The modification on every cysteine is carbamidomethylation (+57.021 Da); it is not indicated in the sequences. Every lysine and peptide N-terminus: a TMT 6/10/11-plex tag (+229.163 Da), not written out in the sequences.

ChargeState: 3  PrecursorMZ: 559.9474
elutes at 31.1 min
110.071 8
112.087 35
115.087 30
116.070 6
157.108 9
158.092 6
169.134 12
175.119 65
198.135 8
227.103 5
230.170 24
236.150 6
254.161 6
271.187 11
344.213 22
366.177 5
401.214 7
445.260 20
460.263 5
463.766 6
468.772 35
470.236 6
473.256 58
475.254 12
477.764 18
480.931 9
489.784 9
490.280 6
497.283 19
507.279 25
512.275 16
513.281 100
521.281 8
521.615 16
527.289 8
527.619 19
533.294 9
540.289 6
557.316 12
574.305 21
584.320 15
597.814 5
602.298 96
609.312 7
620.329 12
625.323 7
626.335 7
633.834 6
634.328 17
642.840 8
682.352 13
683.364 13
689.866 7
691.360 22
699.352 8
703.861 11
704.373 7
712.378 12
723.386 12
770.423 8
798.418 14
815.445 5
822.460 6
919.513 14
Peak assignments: 175.12 is y1 +R, 460.26 is y3 +ER, 557.32 is y4 +P, 344.21 is b1 +N, 473.26 is b2 +E, 602.30 is b3 +E, 699.35 is b4 +P, 798.42 is b5 +V, 477.76 is b6²⁺ +R, 157.11 is y1-H2O, 158.09 is y1-NH3, 540.29 is y4-NH3, 626.34 is y5-H3PO4, 489.78 is y8-H3PO4²⁺, 512.28 is b7-H3PO4²⁺, 625.32 is b9-H3PO4²⁺, 445.26 is a2, 574.31 is a3, 770.42 is a5, 527.29 is parent-H3PO4³⁺, 112.09 is imm R-NH3, 230.17 is intact tag
Interpretation: NEEPVRS(ph)PERR
Probability correct: 99%
Molecular formula: C63[13C]4H114N22[15N]O25P
Calculated monoisotopic mass: 1676.8198 Da
Bond coverage: 9 of 10
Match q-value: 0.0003
Taxon: Homo sapiens
Stretches of unproven order: E9-R10

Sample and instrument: Species sampled: Homo sapiens. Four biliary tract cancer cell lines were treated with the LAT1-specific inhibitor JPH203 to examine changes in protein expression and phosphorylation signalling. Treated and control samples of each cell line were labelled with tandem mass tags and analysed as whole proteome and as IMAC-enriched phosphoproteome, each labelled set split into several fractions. Experimental condition: strain: HuCCT1; material: biliary tract cancer cells; extract: IMAC phosphopeptide enrichment. Digestion enzyme: trypsin. Instrument of acquisition: Q Exactive.